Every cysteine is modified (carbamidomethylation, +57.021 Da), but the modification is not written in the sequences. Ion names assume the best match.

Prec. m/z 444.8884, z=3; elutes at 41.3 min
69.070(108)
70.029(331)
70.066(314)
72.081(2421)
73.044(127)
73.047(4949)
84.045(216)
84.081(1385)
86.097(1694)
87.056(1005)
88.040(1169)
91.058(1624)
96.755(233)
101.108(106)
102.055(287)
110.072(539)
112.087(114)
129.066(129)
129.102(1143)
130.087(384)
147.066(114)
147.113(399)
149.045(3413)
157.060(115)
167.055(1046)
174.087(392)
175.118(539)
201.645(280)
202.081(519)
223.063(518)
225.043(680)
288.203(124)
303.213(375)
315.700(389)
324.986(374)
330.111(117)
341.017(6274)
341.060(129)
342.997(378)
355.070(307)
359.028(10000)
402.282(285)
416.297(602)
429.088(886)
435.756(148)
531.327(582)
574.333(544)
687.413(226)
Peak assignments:
72.08 → immonium V
84.05 → immonium E-H2O
84.08 → immonium K-NH3
86.10 → immonium L/I
87.06 → a1
88.04 → immonium D
101.11 → immonium K
102.06 → immonium E
112.09 → immonium R-NH3
174.09 → a2
175.12 → y1
201.65 → y3^2
202.08 → b2
303.21 → y2
402.28 → y3
574.33 → y5
687.41 → y6
Best hit: NSNSNEIGDVKR [secure]
Modifications: none
Formula: C52H89N19O22
Calculated monoisotopic mass: 1331.6430 Da
Precursor error: +0.3 ppm
Cleavages seen: 6 of 11
Source protein: Arsenite-resistance protein 2 homolog (TRIADDRAFT_64154, B3S4B2)
Protein positions: 348-359

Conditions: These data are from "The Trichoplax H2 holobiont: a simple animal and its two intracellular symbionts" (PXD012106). Derived from Trichoplax sp. H2. Sample details: material: whole animals. The proteins had been digested by trypsin. MS/MS on Q Exactive, fragmentation by HCD.